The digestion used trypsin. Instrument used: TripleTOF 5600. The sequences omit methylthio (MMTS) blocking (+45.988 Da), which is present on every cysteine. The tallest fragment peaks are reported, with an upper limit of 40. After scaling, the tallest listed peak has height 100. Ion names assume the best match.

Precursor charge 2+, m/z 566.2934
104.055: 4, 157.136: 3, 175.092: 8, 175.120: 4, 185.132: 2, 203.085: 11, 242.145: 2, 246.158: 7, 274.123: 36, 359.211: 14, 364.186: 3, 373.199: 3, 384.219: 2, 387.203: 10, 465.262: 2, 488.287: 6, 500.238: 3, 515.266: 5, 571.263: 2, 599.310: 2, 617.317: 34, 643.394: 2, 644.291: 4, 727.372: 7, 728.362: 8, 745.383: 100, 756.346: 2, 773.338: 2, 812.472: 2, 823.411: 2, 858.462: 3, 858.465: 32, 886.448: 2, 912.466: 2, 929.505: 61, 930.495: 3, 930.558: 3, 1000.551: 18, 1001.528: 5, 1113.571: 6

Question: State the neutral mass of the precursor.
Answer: The m/z less the proton mass (1.00728), all multiplied by 2, is 1130.572 Da.

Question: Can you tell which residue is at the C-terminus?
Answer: R (arginine).

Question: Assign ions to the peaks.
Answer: y1 175.12, y2 246.16, y4 488.29, y5 617.32, y6 745.38, y6 2+ 373.20, y7 858.47, y8 929.51, y8 2+ 465.26, y9 1000.55, b2 203.09, b3 274.12, b4 387.20, b5 515.27, b6 644.29, b7 773.34, b8 886.45, y5-H2O 599.31, y6-H2O 727.37, y6-NH3 728.36, y6-H2O 2+ 364.19, y8-NH3 912.47, b7-NH3 756.35, a2 175.09, a4 359.21, internal AI-CO 157.14, internal AI 185.13, internal IQEE 500.24, imm. M 104.06, y8 isotope 930.50

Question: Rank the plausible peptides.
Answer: MAAIQEEIAR 99%